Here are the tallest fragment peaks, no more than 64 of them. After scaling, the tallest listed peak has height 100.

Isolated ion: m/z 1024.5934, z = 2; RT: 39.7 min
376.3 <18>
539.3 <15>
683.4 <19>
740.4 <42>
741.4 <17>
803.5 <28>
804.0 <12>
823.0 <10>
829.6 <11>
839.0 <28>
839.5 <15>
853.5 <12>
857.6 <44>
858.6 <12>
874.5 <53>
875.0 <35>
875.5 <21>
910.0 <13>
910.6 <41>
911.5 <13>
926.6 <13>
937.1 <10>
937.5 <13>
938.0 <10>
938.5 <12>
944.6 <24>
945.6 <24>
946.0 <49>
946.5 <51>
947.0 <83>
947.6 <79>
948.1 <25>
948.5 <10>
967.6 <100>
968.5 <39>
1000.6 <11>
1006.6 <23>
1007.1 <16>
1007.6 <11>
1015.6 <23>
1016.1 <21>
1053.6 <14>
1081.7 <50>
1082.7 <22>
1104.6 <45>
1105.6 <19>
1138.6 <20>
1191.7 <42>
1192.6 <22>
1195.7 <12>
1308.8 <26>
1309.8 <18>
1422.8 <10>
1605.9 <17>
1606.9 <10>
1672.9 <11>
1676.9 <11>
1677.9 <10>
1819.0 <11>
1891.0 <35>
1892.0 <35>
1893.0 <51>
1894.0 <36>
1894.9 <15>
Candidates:
- [TMT6plex]-AAAGK[TMT6plex]SHGGLGGSYK[TMT6plex]: 99%
Modifications: a TMT 6/10/11-plex tag on the N-terminus, a TMT 6/10/11-plex tag on K5 and a TMT 6/10/11-plex tag on K15
Molecular formula: C82[13C]12H153N22[15N]3O25
Explained intensity: 56%
Bonds covered: 13 of 14
Source protein: Beta-crystallin B3 (CRYBB3, P19141)
Residues: 11-25
Taxon: Bos taurus
Measured neutral mass: 2047.172 Da
Termini: one end was not made by the enzyme
Annotated peaks: 376.3 y1, 539.3 y2, 683.4 y4, 740.4 y5, 741.4 y5+i, 803.5 y12^2, 829.6 a5, 839.0 y13^2, 839.5 b5-18, 853.5 y6, 857.6 b5, 858.6 b5+i, 874.5 y14^2, 910.6 y7, 911.5 y7+i, 926.6 b6-18, 944.6 b6, 967.6 y8, 968.5 y8+i, 1015.6 prec-18^2, 1053.6 a7, 1081.7 b7, 1082.7 b7+i, 1104.6 y9, 1105.6 y9+i, 1138.6 b8, 1191.7 y10, 1192.6 y10+i, 1195.7 b9, 1308.8 b10, 1309.8 b10+i, 1422.8 b12, 1605.9 y12, 1606.9 y12+i, 1672.9 b14, 1676.9 y13, 1677.9 y13+i

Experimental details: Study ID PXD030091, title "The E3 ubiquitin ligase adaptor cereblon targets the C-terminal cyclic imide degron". Species in the dataset: Homo sapiens and Bos taurus. Recorded for this sample: material: eye lens; extract: tryptic peptides, high-pH reversed-phase fraction; fraction: 4. The proteins underwent trypsin digestion. MS/MS on Orbitrap Fusion Lumos, fragmentation by CID. Fragment tolerance: 0.5 m/z.